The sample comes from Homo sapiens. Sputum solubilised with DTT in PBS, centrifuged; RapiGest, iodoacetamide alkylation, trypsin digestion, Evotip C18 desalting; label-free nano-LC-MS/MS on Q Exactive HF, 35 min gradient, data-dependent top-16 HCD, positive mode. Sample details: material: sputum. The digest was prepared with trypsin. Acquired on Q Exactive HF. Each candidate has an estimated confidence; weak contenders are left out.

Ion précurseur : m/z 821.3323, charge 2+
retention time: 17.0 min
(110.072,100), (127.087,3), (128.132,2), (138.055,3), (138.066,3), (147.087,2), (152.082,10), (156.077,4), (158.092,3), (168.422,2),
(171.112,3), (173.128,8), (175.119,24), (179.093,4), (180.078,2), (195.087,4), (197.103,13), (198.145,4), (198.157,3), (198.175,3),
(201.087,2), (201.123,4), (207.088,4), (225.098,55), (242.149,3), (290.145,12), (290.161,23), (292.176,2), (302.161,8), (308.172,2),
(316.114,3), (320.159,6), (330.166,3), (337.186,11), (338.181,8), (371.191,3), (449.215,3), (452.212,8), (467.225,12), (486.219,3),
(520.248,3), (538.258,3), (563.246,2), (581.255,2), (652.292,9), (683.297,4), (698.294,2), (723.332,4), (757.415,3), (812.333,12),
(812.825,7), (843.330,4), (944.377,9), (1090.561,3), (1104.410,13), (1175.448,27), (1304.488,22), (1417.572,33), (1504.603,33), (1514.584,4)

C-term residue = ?
R (arginine).

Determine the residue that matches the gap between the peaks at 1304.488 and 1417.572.
The match is leucine or isoleucine (L/I): gap 113.084, residue mass 113.084.

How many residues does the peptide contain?
The peptide is 13 residues long.

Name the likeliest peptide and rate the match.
{"HSLEAC[+57.0215]TC[+57.0215]TYEDR": "secure"}

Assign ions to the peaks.
y1	175.12
y2	290.15
y5	683.30
y6	843.33
y7	944.38
y8	1104.41
y9	1175.45
y10	1304.49
y11	1417.57
y12	1504.60
b2	225.10
b3	338.18
b4	467.23
b5	538.26
b6	698.29
y1-NH3	158.09
b2-H2O	207.09
b4-H2O	449.22
b5-H2O	520.25
a2	197.10
precursor-H2O²⁺	812.33
precursor-NH3²⁺	812.83
int. SL-CO	173.13
int. EA	201.09
int. SL	201.12
int. SLE	330.17
H immonium	110.07

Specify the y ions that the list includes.
y1, y2, y5, y6, y7, y8, y9, y10, y11 and y12.